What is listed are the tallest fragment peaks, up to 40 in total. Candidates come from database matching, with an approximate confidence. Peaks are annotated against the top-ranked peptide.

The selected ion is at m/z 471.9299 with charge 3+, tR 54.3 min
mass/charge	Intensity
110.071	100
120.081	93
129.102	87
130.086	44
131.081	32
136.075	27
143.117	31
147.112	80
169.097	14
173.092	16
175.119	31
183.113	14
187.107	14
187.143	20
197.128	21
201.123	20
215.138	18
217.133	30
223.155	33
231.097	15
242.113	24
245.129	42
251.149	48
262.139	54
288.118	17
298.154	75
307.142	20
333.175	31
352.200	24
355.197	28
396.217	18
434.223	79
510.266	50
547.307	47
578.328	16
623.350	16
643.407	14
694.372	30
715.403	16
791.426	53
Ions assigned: 147.112 -> y1; 262.139 -> y2; 333.175 -> y3; 434.223 -> y4; 547.307 -> y5; 694.372 -> y6; 791.426 -> y7; 396.217 -> y7++; 510.266 -> b4; 623.350 -> b5; 129.102 -> y1-H2O; 130.086 -> y1-NH3; 242.113 -> b2-H2O; 355.197 -> b3-H2O; 131.081 -> a1; 173.092 -> TA internal; 187.143 -> TI-CO internal; 197.128 -> TI-H2O internal; 215.138 -> TI internal; 217.133 -> PF-CO internal; 223.155 -> IH-CO internal; 245.129 -> PF internal; 251.149 -> IH internal; 288.118 -> TAD internal; 110.071 -> imm H; 120.081 -> imm F
Top candidate: (cam)-TTIHLPFITADK (likely)

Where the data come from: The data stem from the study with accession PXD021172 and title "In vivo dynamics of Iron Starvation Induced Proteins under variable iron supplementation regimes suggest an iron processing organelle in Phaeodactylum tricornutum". Sample origin: Phaeodactylum tricornutum. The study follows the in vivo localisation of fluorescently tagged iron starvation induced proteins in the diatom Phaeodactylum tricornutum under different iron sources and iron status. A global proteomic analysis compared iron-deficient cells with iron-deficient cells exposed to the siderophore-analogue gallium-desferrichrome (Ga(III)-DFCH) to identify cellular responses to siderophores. Sample details: material: cells. Digestion of the proteins employed trypsin. Run on Q Exactive Plus.